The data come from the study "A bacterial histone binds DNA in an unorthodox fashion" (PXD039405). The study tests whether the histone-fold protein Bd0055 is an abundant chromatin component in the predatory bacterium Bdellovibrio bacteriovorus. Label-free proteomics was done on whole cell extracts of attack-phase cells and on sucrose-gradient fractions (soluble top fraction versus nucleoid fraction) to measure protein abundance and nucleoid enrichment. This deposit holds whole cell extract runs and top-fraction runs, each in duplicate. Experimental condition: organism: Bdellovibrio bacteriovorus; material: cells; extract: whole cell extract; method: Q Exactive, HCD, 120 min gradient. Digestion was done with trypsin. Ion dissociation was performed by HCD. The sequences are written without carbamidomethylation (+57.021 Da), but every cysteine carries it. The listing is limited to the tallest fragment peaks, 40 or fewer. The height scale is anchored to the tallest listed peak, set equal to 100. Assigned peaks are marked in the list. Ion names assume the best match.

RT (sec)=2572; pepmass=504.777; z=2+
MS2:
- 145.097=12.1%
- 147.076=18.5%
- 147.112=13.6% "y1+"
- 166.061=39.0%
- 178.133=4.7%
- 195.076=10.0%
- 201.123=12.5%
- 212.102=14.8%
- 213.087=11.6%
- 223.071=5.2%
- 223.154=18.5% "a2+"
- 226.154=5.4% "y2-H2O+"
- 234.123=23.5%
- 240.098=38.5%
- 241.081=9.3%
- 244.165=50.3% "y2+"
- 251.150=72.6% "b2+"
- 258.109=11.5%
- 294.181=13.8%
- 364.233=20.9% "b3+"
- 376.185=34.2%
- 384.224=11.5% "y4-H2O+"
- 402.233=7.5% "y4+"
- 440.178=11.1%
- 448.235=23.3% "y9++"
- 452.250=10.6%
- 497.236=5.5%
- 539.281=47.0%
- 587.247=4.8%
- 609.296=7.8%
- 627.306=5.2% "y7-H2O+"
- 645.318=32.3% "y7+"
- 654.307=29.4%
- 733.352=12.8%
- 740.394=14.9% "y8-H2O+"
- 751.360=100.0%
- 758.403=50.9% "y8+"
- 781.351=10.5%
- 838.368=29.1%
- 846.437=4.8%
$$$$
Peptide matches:
- IHLAGDGTPK	high, 99%
Formula: C44H73N13O14
Calculated mass: 1007.5400 Da
Bonds covered: 6 of 9
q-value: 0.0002
Source protein: PLD phosphodiesterase domain-containing protein (B9G79_12495, A0A1Z3NA63)
Protein's organism: Bdellovibrio bacteriovorus
Observed mass: 1007.539 Da
Order taken from the database: A4-D6, G7-T8
Further peaks fit a co-eluting peptide: EQPDSGTFK (2+), giving 258.109: b2+, 294.181: y2+, 452.250: y4+, 539.281: y5+, 654.307: y6+, 751.360: y7+